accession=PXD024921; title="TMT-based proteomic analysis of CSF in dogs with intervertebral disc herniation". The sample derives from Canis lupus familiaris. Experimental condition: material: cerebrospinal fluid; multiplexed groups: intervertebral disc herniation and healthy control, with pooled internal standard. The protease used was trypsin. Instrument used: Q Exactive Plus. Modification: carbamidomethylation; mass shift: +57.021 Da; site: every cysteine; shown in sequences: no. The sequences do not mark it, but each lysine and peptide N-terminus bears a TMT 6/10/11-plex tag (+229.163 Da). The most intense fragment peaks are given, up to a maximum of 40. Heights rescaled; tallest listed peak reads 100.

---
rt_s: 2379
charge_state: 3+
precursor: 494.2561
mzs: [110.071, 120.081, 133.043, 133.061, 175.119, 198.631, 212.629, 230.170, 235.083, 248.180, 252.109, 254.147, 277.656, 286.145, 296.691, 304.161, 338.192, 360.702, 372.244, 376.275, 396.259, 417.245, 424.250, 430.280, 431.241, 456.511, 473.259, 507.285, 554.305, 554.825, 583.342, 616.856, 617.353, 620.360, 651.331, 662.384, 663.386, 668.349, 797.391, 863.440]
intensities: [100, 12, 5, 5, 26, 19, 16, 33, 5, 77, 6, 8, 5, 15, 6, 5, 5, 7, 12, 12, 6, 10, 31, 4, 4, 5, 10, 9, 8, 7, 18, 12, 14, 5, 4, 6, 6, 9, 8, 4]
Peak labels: 110.071 -> H immonium, 175.119 -> y1+, 212.629 -> b2++, 230.170 -> tag ion, 252.109 -> int NH, 277.656 -> y4++, 286.145 -> b3++, 304.161 -> y2+, 396.259 -> a2+, 417.245 -> y3+, 424.250 -> b2+, 507.285 -> b3-CH4SO+, 554.305 -> y4+, 668.349 -> y5+, 797.391 -> y6+
Possible sequences:
1. GHM[+15.9949]LENHIER: high, 99%
PTMs: oxidation on M3; Chemical formula: C59[13C]4H102N19[15N]O19S; Error: +0.6 ppm; Cleavages seen: 8 of 9; Protein match: Inter-alpha-trypsin inhibitor heavy chain H1 (ITIH1, A0A8I3Q1V1); Observed mass: 1479.746 Da